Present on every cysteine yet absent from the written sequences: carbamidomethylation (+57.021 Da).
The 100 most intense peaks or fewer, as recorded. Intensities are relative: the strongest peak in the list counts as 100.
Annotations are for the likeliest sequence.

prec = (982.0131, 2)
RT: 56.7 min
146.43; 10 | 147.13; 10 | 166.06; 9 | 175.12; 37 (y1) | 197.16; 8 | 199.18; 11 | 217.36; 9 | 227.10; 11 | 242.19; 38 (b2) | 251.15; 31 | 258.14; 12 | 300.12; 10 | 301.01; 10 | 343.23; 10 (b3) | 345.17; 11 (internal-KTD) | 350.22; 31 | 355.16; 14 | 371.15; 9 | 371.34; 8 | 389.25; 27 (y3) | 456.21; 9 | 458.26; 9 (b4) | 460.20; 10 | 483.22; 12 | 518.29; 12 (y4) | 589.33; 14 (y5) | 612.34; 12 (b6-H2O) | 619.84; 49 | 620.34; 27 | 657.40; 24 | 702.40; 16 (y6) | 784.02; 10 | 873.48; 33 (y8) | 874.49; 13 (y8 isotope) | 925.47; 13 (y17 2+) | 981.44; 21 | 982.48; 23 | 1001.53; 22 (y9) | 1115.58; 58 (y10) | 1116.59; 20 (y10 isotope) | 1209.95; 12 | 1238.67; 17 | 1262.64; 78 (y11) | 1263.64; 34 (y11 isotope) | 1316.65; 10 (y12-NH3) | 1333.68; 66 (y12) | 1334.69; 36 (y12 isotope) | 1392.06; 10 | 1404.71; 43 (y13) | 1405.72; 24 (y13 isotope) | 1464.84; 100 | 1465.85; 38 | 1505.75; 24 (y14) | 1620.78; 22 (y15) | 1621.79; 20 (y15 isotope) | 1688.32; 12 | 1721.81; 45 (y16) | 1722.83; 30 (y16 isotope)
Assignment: LKTDTAAFNQGNLAETLR (prob. 0.99)
Calculated monoisotopic mass: 1962.0171 Da | Mass error: -2.8 ppm | Matched intensity: 58% | Backbone bonds with an ion: 15 of 17 | Source protein: Uncharacterized protein (NITMOv2_3174, A0A0K2GF39) | Protein positions: 40-57 | Species: Nitrospira moscoviensis

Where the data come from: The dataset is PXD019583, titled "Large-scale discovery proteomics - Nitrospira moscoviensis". The sample was sourced from Nitrospira moscoviensis. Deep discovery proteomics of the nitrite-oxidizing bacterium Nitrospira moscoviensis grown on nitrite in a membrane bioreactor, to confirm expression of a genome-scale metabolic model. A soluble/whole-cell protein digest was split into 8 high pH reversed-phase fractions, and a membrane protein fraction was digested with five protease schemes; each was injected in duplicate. Sample details: run type: fraction series; strain: M-1; genome: NZ_CP011801.1; material: cells; medium: NOB mineral salts medium with nitrite; setting: membrane bioreactor, steady state; extract: soluble protein fraction, high pH reversed-phase fractionated; fraction: high pH fraction 5. Protein digestion was performed with trypsin. Note that the instrument was Q Exactive.